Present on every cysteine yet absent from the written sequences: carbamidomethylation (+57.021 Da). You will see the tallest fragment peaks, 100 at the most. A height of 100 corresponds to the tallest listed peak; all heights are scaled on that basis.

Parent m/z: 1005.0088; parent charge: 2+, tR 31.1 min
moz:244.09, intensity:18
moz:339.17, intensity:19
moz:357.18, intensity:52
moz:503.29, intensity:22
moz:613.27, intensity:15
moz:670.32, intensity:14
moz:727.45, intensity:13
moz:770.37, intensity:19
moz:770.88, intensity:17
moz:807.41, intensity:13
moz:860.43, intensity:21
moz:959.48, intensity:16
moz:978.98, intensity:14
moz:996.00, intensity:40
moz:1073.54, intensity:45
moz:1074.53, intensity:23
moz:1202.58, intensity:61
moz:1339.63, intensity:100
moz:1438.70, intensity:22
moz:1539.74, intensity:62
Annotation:
* 503.29 = y4
* 860.43 = y7
* 959.48 = y8
* 1073.54 = y9
* 1202.58 = y10
* 1339.63 = y11
* 670.32 = y11^2
* 1438.70 = y12
* 1539.74 = y13
* 770.37 = y13^2
* 244.09 = b2
* 357.18 = b3
* 339.17 = b3-18
* 996.00 = prec-18^2
Possible peptides:
#1 ENLITVHENVNQDEAKR - confident, 99%
Mods: none | Theoretical neutral mass: 2007.9974 Da | Mass error: +2.8 ppm | Explained intensity: 84% | Cleavages seen: 10 of 16 | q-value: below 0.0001

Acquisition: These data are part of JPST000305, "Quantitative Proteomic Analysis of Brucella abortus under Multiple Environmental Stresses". Sampled organism(s): Brucella abortus. Experimental condition: strain: 104-M; material: cells. Digestion was done with trypsin. Spectrometer: Q Exactive.